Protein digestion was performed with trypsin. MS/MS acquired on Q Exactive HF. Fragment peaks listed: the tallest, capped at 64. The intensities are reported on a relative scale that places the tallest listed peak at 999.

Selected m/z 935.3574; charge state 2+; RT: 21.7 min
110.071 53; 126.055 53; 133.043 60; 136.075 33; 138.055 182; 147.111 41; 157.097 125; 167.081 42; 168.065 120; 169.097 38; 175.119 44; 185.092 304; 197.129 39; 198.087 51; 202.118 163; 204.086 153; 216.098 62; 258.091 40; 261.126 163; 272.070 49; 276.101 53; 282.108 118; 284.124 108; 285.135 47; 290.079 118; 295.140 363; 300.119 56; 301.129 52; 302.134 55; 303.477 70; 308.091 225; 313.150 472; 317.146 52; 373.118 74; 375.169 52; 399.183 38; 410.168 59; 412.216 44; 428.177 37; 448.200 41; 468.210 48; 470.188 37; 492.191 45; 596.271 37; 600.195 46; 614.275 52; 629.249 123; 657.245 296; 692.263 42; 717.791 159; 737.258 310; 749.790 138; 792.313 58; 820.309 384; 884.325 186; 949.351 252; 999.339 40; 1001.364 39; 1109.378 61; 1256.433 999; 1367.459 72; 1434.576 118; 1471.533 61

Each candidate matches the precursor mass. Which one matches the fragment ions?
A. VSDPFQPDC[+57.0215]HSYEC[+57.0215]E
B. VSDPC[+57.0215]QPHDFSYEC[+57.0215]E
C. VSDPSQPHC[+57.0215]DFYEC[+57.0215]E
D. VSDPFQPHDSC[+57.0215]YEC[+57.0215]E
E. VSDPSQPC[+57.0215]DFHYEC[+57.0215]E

Pick E, VSDPSQPC[+57.0215]DFHYEC[+57.0215]E. A count of matched b and y ions gives 5 for A, 5 for B, 7 for C, 5 for D and 10 for E.

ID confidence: 99%
Peak annotations: H immonium = 110.071, C(cam) immonium = 133.043, Y immonium = 136.075, b2-H2O = 169.097, internal SDP-H2O = 282.108, b3-H2O = 284.124, y2-H2O = 290.079, internal PSQ-H2O = 295.140, internal SDP = 300.119, b3 = 302.134, y2 = 308.091, internal PSQ = 313.150, internal PC[+57.0215]D = 373.118, b4 = 399.183, internal DPSQ = 428.177, internal FHY = 448.200, b5-H2O = 468.210, b6-H2O = 596.271, y4 = 600.195, b6 = 614.275, internal PC[+57.0215]DFH = 657.245, y5 = 737.258, internal PC[+57.0215]DFHY = 820.309, y6 = 884.325, y7 = 999.339, y9 = 1256.433, y10-NH3 = 1367.459, y11 = 1471.533